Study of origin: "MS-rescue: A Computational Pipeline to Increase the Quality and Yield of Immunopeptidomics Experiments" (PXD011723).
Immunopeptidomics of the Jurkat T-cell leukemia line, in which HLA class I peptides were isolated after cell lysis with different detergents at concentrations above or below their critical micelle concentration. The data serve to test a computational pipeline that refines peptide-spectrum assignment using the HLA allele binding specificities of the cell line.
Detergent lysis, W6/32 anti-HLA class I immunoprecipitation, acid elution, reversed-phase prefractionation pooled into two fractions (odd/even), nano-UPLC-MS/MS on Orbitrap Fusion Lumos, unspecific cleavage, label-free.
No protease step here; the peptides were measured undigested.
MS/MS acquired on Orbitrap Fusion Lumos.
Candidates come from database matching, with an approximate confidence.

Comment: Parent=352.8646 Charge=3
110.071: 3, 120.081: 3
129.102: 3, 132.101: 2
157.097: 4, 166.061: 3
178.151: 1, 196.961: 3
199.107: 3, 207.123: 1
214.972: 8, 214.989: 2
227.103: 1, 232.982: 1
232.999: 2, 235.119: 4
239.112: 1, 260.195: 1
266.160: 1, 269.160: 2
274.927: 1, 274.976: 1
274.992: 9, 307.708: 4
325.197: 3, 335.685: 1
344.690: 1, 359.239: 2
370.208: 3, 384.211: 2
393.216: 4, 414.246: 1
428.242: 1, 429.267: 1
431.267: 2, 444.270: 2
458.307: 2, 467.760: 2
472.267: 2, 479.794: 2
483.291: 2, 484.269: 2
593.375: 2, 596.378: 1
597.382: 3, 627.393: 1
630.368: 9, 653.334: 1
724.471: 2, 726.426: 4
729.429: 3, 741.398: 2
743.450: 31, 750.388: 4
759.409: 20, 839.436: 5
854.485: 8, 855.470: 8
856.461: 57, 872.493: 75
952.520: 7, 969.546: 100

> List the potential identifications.
1. SPEERVRAL, 99%

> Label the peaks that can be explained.
969.546 is y8, 872.493 is y7, 743.450 is y6, 854.485 is y7-H2O, 855.470 is y7-NH3, 952.520 is y8-NH3, 157.097 is a2, 307.708 is y5 2+, 726.426 is y6-NH3, 597.382 is y5-NH3, 199.107 is internal PE-CO, 458.307 is y4, 132.101 is y1, 359.239 is y3, 227.103 is internal PE

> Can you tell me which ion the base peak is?
m/z 969.546 is y8: the last 8 residues (PEERVRAL), charge 1+.

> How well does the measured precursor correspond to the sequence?
m/z (calc) = 352.8647; error = -0.4 ppm.

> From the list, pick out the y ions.
y1, y3, y4, y5, y6, y7 and y8.